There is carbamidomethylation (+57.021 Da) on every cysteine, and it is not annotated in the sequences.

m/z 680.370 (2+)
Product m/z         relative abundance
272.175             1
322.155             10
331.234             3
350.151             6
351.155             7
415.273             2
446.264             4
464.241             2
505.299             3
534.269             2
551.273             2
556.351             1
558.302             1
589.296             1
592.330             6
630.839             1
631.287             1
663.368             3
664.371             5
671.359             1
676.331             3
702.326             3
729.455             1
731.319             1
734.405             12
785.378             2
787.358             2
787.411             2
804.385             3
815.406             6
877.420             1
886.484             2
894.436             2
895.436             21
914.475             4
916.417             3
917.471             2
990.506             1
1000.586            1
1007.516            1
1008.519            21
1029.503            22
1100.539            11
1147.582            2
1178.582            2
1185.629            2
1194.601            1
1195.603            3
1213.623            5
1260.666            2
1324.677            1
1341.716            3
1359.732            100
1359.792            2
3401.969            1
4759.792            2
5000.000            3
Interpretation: IMDRDALVDAIK [near certain]
Modified residues: none | Molecular formula: C58H102N16O19S | Monoisotopic mass: 1358.7228 Da | Intensity explained: 54% | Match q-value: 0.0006
Explained peaks:
331.234: y3
446.264: y4
729.455: y7
1000.586: y9
558.302: y10++
631.287: b5
702.326: b6
815.406: b7
914.475: b8
1029.503: b9
1100.539: b10
1213.623: b11
1195.603: b11-H2O
787.411: a7
886.484: a8
1185.629: a11
671.359: p-H2O++
1359.732: p

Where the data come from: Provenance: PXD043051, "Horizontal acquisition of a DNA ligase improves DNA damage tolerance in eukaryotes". Sample: Adineta vaga. Recorded for this sample: material: whole animal soluble protein extract. Proteins were proteolysed with trypsin. Note that the instrument was timsTOF Pro.